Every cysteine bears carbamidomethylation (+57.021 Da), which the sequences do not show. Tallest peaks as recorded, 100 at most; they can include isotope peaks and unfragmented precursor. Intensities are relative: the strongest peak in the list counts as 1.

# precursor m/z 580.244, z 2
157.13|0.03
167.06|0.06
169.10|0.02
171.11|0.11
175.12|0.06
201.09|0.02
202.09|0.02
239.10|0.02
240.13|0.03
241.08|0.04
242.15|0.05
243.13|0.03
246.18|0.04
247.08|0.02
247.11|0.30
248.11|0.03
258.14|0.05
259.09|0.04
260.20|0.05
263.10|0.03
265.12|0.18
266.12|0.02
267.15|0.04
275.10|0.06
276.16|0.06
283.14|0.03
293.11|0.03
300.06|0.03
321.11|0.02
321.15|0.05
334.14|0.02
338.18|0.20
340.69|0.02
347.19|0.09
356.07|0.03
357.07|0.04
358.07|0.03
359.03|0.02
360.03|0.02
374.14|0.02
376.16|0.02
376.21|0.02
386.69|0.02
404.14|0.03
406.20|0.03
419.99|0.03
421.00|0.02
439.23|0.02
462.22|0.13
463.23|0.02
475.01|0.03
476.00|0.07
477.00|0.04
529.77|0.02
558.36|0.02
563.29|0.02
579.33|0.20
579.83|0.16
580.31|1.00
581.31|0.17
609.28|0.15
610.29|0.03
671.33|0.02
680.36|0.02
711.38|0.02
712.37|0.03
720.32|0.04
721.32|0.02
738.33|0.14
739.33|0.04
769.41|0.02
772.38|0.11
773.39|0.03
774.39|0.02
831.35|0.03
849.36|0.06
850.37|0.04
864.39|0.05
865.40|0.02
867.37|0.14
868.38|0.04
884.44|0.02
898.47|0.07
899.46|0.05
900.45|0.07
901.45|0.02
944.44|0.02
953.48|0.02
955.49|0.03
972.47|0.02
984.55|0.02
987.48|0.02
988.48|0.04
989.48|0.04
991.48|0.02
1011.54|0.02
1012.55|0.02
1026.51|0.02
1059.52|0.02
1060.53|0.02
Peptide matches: {"EYEEFDAEK": "very high, 99%"}
Mods: none; Calculated monoisotopic mass: 1158.4717 Da; Explained intensity: 24%; Backbone bonds with an ion: 6 of 8; Neutral mass: 1158.473 Da; Order taken from the database: E1-Y2, E8-K9
Marked peaks:
- 258.14: y2-18
- 265.12: a2
- 266.12: a2 M+1
- 275.10: b2-18
- 276.16: y2
- 293.11: b2
- 334.14: internal-FDA
- 347.19: y3
- 404.14: b3-18
- 462.22: y4
- 609.28: y5
- 610.29: y5 M+1
- 720.32: y6-18
- 721.32: y6-18 M+1
- 738.33: y6
- 739.33: y6 M+1
- 849.36: y7-18
- 850.37: y7-18 M+1
- 867.37: y7
- 868.38: y7 M+1

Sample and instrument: The sample comes from Aquifex aeolicus. Sample conditions: strain: VF5; material: cells; medium: SME mineral medium with thiosulfate under H2/CO2; time: late exponential phase; extract: total protein extract (5% SDS), S-Trap digestion. Proteolytic enzyme: trypsin. Fragmentation by HCD; spectra measured on Q Exactive.